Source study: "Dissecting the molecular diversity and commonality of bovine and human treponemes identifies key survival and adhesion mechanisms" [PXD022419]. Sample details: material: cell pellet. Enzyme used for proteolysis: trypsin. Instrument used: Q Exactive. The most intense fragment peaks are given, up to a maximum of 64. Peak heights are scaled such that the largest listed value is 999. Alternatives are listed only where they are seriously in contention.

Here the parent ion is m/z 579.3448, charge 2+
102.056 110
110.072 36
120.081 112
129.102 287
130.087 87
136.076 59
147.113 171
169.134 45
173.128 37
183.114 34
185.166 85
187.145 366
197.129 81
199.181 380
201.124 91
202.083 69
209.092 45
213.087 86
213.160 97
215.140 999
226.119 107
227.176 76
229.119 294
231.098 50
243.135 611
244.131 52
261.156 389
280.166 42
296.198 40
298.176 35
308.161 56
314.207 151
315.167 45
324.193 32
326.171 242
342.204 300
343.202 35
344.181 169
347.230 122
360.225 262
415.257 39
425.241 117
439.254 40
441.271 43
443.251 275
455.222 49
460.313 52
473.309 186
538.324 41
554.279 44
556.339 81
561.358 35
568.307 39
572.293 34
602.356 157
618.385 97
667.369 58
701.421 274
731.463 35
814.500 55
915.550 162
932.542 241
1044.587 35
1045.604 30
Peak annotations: a2 at 215.140; b2 at 243.135; y2 at 261.156; y6-H2O++ at 342.204; int VE at 229.119; y1-H2O at 129.102; int ETIV at 443.251; y6 at 701.421; y3 at 360.225; b3-H2O at 326.171; y4 at 473.309; y1 at 147.113; b3 at 344.181; y8 at 915.550; y5 at 602.356; int TIV at 314.207; immonium E at 102.056; int IV at 213.160; int VE-CO at 201.124; y1-NH3 at 130.087; int ET-H2O at 213.087; int IV-CO at 185.166; b5 at 556.339; b6-H2O at 667.369; y7 at 814.500; y2-NH3 at 244.131; int ET at 231.098; int VEIV at 441.271; b5-H2O at 538.324; int TIV-H2O at 296.198; b4-H2O at 439.254; y9 at 1044.587; y3-NH3 at 343.202
Peptide: IETIVEIVNK
Probability correct: 99%
Modified residues: none | Elemental formula: C52H92N12O17 | Calculated mass: 1156.6703 Da | Error: +4.1 ppm | Share of listed intensity explained: 70% | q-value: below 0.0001 | Order not shown by the fragments: none